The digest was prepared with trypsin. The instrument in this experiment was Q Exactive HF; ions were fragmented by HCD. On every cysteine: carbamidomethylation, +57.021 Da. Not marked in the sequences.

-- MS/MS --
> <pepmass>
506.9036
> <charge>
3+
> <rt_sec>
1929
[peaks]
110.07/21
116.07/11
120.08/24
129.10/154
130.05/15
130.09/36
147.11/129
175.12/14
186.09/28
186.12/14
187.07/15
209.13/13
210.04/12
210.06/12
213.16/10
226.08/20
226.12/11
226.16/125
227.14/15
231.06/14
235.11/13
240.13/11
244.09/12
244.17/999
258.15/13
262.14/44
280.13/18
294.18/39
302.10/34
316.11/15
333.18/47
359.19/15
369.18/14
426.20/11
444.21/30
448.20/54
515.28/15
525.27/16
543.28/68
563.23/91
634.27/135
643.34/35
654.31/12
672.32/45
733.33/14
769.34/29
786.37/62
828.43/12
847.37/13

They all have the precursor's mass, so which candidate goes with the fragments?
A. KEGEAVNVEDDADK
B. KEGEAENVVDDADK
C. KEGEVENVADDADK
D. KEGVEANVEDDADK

It's C: KEGEVENVADDADK. Tally of matched b and y ions: 7 for A, 7 for B, 13 for C and 7 for D.

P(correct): 99%
Ions assigned:
ion	m/z
y1	147.11
y2	262.14
y3	333.18
y4	448.20
y5	563.23
y6	634.27
y7	733.33
y8	847.37
b2	258.15
b4	444.21
b5	543.28
b6	672.32
b7	786.37
y1-H2O	129.10
y1-NH3	130.09
b2-H2O	240.13
b4-H2O	426.20
b5-H2O	525.27
b6-H2O	654.31
b7-NH3	769.34
a5	515.28
int. ADD	302.10
int. EGE	316.11